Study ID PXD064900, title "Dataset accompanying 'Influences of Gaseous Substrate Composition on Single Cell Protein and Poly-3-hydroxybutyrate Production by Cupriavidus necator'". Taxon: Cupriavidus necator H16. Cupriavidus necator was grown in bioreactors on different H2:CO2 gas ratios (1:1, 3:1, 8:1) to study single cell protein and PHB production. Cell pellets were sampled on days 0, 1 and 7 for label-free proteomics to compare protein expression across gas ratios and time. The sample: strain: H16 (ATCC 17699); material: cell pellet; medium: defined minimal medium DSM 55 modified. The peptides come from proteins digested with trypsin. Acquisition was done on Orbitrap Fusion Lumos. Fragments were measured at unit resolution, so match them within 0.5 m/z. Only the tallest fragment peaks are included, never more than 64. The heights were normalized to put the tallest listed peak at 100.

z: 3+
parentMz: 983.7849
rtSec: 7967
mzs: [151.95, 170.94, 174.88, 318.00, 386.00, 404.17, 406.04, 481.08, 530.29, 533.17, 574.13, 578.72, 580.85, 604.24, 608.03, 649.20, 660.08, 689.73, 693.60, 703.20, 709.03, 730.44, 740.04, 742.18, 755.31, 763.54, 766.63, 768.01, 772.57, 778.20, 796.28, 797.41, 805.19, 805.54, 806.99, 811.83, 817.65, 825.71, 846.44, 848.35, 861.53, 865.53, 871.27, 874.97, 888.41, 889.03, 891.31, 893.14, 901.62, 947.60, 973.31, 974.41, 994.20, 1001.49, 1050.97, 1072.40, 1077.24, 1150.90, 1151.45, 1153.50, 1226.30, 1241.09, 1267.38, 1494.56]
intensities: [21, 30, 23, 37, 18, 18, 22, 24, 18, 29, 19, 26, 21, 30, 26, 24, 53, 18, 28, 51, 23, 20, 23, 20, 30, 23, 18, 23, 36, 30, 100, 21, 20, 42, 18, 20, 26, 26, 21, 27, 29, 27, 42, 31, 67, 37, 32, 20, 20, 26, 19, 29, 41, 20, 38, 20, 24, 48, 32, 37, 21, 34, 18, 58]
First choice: TSEYPAFPTDM[+15.9949]QAQFM[+15.9949]ALNAVAEGTAR (99%)
PTMs: oxidation on M11 and oxidation on M16 | Chemical formula: C127H193N33O44S2 | Explained intensity: 35% | Cleavages seen: 13 of 26 | Protein match: UDP-N-acetylglucosamine 1-carboxyvinyltransferase (murA, Q0K685) | Measured neutral mass: 2948.333 Da | Residues the ladder does not order: T1-E3, P5-A6, P8-A13, Q14-M16, N19-A20, G24-A26
Ion assignments: y1 at 174.88, y4 at 404.17, y5 at 533.17, y6 at 604.24, y7 at 703.20, y9 at 888.41, y10 at 1001.49, y11 at 1072.40, y14 at 1494.56, y20^2 at 1077.24, y21^2 at 1150.90, b3 at 318.00, b4 at 481.08, b6 at 649.20, b7 at 796.28, b2-18 at 170.94, b7-18 at 778.20, b7 13C at 797.41